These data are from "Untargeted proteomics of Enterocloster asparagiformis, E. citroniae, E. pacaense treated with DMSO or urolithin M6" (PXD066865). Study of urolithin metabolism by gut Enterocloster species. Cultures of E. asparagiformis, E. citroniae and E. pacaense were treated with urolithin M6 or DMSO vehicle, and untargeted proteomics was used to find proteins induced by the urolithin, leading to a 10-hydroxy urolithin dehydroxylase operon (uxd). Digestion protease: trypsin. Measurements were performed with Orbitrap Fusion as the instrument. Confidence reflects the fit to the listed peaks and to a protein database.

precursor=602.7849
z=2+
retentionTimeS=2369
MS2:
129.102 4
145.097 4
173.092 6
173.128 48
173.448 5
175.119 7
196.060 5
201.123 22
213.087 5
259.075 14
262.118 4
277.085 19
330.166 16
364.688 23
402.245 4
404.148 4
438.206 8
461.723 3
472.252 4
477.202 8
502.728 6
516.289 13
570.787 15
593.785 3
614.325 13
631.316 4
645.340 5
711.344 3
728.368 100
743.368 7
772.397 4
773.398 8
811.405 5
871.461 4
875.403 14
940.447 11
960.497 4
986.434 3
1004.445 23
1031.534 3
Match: TVEM(ox)PDNGAVR (99%)
Chemical formula: C48H81N15O19S | Calculated mass: 1203.5554 Da | Precursor mass error: -0.1 ppm | Cleavages seen: 7 of 10 | Measured neutral mass: 1203.555 Da
Annotation: 173.128 (a2); 175.119 (y1); 201.123 (b2); 213.087 (internal PD); 259.075 (internal EM(ox)-H2O); 277.085 (internal EM(ox)); 330.166 (b3); 364.688 (y7(2+)); 402.245 (y4); 438.206 (y8(2+)); 477.202 (b4); 502.728 (y9(2+)); 516.289 (y5); 570.787 (prec-CH4SO(2+)); 593.785 (prec-H2O(2+)); 631.316 (y6); 711.344 (y7-NH3); 728.368 (y7); 811.405 (y8-CH4SO); 875.403 (y8); 940.447 (y9-CH4SO); 986.434 (y9-H2O); 1004.445 (y9)